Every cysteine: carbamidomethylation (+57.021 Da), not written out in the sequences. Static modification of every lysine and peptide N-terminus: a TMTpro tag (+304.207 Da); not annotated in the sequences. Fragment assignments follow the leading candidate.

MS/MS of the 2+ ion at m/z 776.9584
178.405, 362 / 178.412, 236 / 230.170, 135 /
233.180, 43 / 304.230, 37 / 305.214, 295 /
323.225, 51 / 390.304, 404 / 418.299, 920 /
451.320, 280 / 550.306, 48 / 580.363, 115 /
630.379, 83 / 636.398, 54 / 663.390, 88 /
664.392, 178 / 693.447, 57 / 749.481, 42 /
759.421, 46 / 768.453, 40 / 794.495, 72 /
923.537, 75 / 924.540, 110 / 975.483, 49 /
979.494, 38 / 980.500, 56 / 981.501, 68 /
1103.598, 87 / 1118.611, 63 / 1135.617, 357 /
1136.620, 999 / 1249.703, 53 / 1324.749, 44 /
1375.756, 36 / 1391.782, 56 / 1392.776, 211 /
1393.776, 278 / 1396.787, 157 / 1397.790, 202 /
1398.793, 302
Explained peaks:
ion	m/z
intact tag	305.214
a1+	390.304
b1+	418.299
y1+	451.320
y2+	580.363
b3+	630.379
y3+	693.447
b4+	759.421
y4+	794.495
y5+	923.537
y7+	1135.617
Possible sequences:
1. IPDETLEK (almost certain, 99%)
PTMs: only the fixed ones
Molecular formula: C57[13C]14H119N11[15N]4O22
Bonds covered: 6 of 7
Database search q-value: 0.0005
From protein: Complex I assembly factor ACAD9, mitochondrial (ACAD9, Q9H845)
Observed mass: 1551.902 Da
Residues the ladder does not order: P2-D3

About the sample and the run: Taxon: Homo sapiens. The sample: strain: HCT116; material: cell lysate; extract: soluble fraction after 48-58 °C heat gradient; multiplexed treatments: water control, O-acetyl-ADP-ribose, ADP-ribose, nicotinamide, NAD, AMP (1 mM each). Enzyme: trypsin. Fragmentation by HCD; spectra measured on Orbitrap Fusion Lumos.